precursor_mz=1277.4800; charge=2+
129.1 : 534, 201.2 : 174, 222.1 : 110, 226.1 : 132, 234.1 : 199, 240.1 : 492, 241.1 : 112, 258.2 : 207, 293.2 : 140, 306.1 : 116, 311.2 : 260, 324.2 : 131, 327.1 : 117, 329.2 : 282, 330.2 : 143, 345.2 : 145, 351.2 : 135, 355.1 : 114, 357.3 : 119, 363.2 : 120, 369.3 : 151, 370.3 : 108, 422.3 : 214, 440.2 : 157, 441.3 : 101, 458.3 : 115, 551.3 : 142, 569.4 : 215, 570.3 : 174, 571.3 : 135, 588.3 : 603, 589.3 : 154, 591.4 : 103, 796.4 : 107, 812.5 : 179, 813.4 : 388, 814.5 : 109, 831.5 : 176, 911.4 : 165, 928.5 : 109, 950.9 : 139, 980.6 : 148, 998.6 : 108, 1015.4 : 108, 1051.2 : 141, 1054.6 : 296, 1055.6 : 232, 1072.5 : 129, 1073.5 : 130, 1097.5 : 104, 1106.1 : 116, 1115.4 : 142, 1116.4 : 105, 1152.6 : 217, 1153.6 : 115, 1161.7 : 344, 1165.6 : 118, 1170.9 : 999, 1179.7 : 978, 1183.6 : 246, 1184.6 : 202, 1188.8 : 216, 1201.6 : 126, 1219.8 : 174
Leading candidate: none found
Measured neutral mass: 2552.945 Da

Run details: Sampled organism(s): Mus musculus. The instrument in this experiment was Orbitrap Fusion Lumos. Fragments were measured at unit resolution, so match them within 0.5 m/z.